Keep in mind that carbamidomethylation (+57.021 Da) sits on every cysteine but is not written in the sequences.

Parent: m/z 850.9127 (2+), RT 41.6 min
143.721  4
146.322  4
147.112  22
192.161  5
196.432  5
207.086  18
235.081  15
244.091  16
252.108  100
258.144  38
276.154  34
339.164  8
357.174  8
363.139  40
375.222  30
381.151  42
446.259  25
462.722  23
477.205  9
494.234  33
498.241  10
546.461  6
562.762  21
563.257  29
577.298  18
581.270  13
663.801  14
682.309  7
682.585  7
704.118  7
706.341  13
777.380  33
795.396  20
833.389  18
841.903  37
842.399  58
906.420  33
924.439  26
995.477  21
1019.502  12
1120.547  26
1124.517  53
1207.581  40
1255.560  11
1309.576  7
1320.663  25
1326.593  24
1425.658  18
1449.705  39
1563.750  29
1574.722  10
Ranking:
  HNELSTLEAEMAVEK - 99%
Modified residues: none
Monoisotopic mass: 1699.8087 Da
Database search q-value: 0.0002
Taxon: Mycolicibacterium smegmatis
Identified fragments: y1 = 147.112; y2 = 276.154; y3 = 375.222; y4 = 446.259; y5 = 577.298; y6 = 706.341; y7 = 777.380; y8 = 906.420; y9 = 1019.502; y10 = 1120.547; y11 = 1207.581; y12 = 1320.663; y13 = 1449.705; y14 = 1563.750; b2 = 252.108; b3 = 381.151; b4 = 494.234; b5 = 581.270; b6 = 682.309; b7 = 795.396; b8 = 924.439; b8²⁺ = 462.722; b9 = 995.477; b9²⁺ = 498.241; b10 = 1124.517; b10²⁺ = 562.762; b11 = 1255.560; b12 = 1326.593; b12²⁺ = 663.801; b13 = 1425.658; y2-H2O = 258.144; b2-NH3 = 235.081; b3-H2O = 363.139; b4-NH3 = 477.205; b5-H2O = 563.257; b12-NH3 = 1309.576; prec-H2O²⁺ = 841.903; prec-NH3²⁺ = 842.399; int NE = 244.091; int NEL-H2O = 339.164; int NEL = 357.174

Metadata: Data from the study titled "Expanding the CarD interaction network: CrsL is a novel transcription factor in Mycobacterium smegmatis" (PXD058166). Organism: Mycolicibacterium smegmatis. Recorded for this sample: material: cells; genotype: CarD-FLAG; treatment: anhydrotetracycline induction; dose: 1 ng/mL anhydrotetracycline; time: stationary phase (24 h); medium: Middlebrook 7H9 with 0.2% glycerol and 0.05% Tween 80; extract: anti-FLAG immunoprecipitation eluate. Digested with trypsin. The instrument in this experiment was Orbitrap Fusion Lumos; ions were fragmented by HCD.